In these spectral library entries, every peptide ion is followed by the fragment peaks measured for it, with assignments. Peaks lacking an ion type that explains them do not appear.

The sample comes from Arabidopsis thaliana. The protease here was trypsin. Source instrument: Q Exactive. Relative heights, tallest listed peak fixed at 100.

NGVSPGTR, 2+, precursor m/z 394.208
    129.103		42 = int GV-CO
    144.077		13 = a2
    155.082		3 = int PG
    157.098		6 = int GV
    158.093		5 = y1-NH3
    172.073		40 = b2
    175.120		19 = y1
    185.093		5 = int SP
    187.109		2 = int VS
    215.626		13 = y4++
    253.132		3 = b3-H2O
    254.115		17 = b3-NH3
    259.141		6 = y5++
    271.142		20 = b3
    333.188		10 = y3
    413.215		9 = y4-NH3
    430.242		50 = y4
    499.264		6 = y5-H2O
    500.256		5 = y5-NH3
    517.276		100 = y5
    616.344		13 = y6
    673.363		13 = y7
Match confidence: 99%

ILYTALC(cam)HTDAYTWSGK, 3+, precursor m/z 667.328
    129.103		14 = y1-H2O
    130.086		5 = y1-NH3
    136.076		43 = Y immonium
    147.113		8 = y1
    159.093		24 = W immonium
    199.181		100 = a2
    204.135		22 = y2
    227.176		35 = b2
    247.108		14 = int YT-H2O
    265.118		5 = int YT
    286.176		4 = int TAL
    291.167		39 = y3
    318.147		25 = int YTA-H2O
    336.157		6 = int YTA
    477.248		13 = y4
    578.293		14 = y5
    583.265		8 = y10++
    663.282		7 = y11++
    663.785		8 = y11++ isotope
    746.336		4 = y13-H2O++
    755.346		5 = y13++
    805.866		15 = y14++
    812.398		6 = y7
    878.405		6 = y15-H2O++
    887.396		19 = y15++
    927.414		6 = y8
    1028.469		24 = y9
    1165.528		29 = y10
    1325.553		17 = y11
Match confidence: 99%

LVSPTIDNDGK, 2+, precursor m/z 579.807
    129.103		23 = y1-H2O
    130.087		4 = y1-NH3
    147.113		12 = y1
    157.098		20 = int SP-CO
    185.093		15 = int SP
    185.166		100 = a2
    186.125		3 = y2-H2O
    187.109		10 = y2-NH3
    199.108		4 = int PT
    204.136		22 = y2
    213.160		51 = b2
    268.131		4 = int SPT-H2O
    286.141		5 = int SPT
    300.193		12 = b3
    319.161		4 = y3
    427.219		4 = int PTID
    430.213		31 = y8++
    433.206		21 = y4
    464.725		6 = y9-H2O++
    548.234		45 = y5
    656.294		5 = int PTIDND
    661.320		31 = y6
    744.346		6 = y7-H2O
    762.364		48 = y7
    842.397		4 = y8-NH3
    859.421		51 = y8
    928.439		5 = y9-H2O
    929.429		4 = y9-NH3
    946.453		76 = y9
Match confidence: 99%

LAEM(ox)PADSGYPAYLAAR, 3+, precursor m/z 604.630
    136.076		100 = Y immonium
    157.134		8 = a2
    158.094		6 = y1-NH3
    175.121		23 = y1
    185.129		7 = b2
    284.126		12 = int PAD
    317.195		12 = y3
    332.162		12 = int YPA
    381.220		28 = y7++
    430.280		18 = y4
    461.209		10 = b4
    593.344		48 = y5
    664.384		40 = y6
    761.436		90 = y7
    824.379		6 = b9-CH4SO
    888.379		10 = b9
Match confidence: 99%

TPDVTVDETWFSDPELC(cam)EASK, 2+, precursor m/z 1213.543
    120.082		5 = F immonium
    129.103		9 = y1-H2O
    147.114		6 = y1
    159.093		2 = W immonium
    171.113		7 = a2
    199.109		8 = b2
    201.125		5 = int VT
    213.088		16 = int PD
    227.104		5 = int PE
    234.146		7 = y2
    296.126		6 = b3-H2O
    305.183		6 = y3
    312.157		19 = int PDV
    314.136		33 = b3
    385.209		21 = a4
    395.195		16 = b4-H2O
    413.206		25 = b4
    434.225		8 = y4
    496.242		19 = b5-H2O
    514.254		14 = b5
    585.329		5 = a6
    594.259		22 = y5
    613.320		6 = b6
    627.300		5 = int PDVTVD
    629.267		6 = int PELC(cam)E
    700.299		6 = int PELC(cam)EA
    707.342		16 = y6
    710.339		5 = b7-H2O
    728.351		12 = b7
    839.390		8 = b8-H2O
    857.394		7 = b8
    915.422		3 = y8-H2O
    933.440		100 = y8
    940.431		8 = b9-H2O
    958.437		7 = b9
    1048.467		13 = y9
    1126.504		5 = b10-H2O
    1135.501		25 = y10
    1144.513		3 = b10
    1282.570		27 = y11
    1468.649		22 = y12
    1569.693		16 = y13
    1698.737		8 = y14
    1813.776		16 = y15
Match confidence: 99%